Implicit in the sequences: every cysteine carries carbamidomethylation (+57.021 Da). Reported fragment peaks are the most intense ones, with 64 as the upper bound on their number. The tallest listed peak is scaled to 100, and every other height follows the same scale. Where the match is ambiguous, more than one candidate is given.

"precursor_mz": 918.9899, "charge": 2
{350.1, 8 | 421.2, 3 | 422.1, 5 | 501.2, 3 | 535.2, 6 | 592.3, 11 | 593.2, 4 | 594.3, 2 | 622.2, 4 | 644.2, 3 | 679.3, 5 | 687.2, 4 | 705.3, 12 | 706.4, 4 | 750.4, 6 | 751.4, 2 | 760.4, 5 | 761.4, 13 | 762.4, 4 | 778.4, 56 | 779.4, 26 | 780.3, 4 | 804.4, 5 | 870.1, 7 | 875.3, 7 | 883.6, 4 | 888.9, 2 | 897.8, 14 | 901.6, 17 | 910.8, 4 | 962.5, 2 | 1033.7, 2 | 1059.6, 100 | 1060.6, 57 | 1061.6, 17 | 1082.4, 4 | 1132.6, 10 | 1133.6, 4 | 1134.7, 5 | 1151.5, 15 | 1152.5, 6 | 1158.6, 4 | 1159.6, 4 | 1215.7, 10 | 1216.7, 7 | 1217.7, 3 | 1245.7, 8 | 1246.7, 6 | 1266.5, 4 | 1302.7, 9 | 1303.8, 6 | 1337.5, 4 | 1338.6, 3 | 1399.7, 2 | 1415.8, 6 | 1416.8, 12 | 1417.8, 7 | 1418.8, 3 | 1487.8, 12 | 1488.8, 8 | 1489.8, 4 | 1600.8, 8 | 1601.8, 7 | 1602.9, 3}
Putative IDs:
#1 VHIANSGVPSAVIGICSR (99%)
Modifications: only the fixed ones | Molecular formula: C78H133N25O24S | Monoisotopic mass: 1835.9676 Da | Share of listed intensity explained: 74% | Cleavages seen: 10 of 17 | Protein: Putative aminopeptidase FrvX (HNR31_000603, A0A7W0BYV3) | Protein positions: 301-318 | Taxon: Thermaerobacillus caldiproteolyticus
Peak labels: 350.1 b3+; 421.2 b4+; 422.1 y3+; 592.3 y5+; 593.2 y5+ M+1; 622.2 b6+; 679.3 b7+; 705.3 y6+; 706.4 y6+ M+1; 750.4 a8+; 760.4 b8-H2O+; 761.4 b8-NH3+; 762.4 b8-NH3+ M+1; 778.4 b8+; 779.4 b8+ M+1; 804.4 y7+; 1059.6 y10+; 1060.6 y10+ M+1; 1132.6 b12+; 1133.6 b12+ M+1; 1158.6 y11+; 1159.6 y11+ M+1; 1215.7 y12+; 1216.7 y12+ M+1; 1245.7 b13+; 1246.7 b13+ M+1; 1302.7 y13+ or b14+; 1399.7 y14-NH3+; 1415.8 b15+; 1416.8 y14+; 1417.8 y14+ M+1; 1487.8 y15+; 1488.8 y15+ M+1; 1600.8 y16+; 1601.8 y16+ M+1

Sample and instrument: Taxon: Thermaerobacillus caldiproteolyticus. Culture supernatant after 12 h at 55°C in casein medium; proteins precipitated with TCA/acetone, denatured in guanidine-HCl, reduced, alkylated, trypsin digested, ZipTip C18 desalted; LC-MS/MS on LTQ Orbitrap Elite. Protein cleavage by trypsin. Tandem mass spectra were obtained on LTQ Orbitrap Elite by means of CID fragmentation. Fragment masses are of low resolution, good to about 0.5 m/z.